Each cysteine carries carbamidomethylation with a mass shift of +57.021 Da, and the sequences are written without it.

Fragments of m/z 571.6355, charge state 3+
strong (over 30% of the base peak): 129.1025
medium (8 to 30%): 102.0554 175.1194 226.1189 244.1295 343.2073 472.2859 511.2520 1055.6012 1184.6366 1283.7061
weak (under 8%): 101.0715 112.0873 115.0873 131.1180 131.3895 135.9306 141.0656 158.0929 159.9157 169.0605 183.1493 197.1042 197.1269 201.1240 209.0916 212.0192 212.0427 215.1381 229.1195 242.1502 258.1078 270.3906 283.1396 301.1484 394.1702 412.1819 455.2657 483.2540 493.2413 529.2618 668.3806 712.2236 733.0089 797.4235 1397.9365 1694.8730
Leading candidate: EGDKVEIQEGRPLSR
Assignment confidence: fairly confident
Also possible: nothing close
Modified residues: none | Error: -0.4 ppm | Intensity explained: 39% | Bonds covered: 6 of 14 | Protein: Small ribosomal subunit protein uS17 (rpsQ, Q0K628) | Position in protein: 62-76 | Taxon: Cupriavidus necator
Annotated peaks:
y_1	175.12
y_4	472.29
y_6++	343.21
y_9	1055.60
y_10	1184.64
y_11	1283.71
b_5	529.26
y_1-NH3	158.09
y_4-NH3	455.27
y_6-NH3	668.38
y_7-NH3	797.42
b_2-H2O	169.06
b_4-H2O	412.18
b_5-H2O	511.25
a_1	102.06
int GDK	301.15
Imm-Q	101.07
Imm-R-NH3	112.09

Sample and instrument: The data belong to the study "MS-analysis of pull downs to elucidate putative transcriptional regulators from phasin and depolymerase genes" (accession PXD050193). The sample comes from Cupriavidus necator H16. For digestion, trypsin was used. Measured on Q Exactive HF. The software merged each recognised isotope cluster into one peak at charge 1.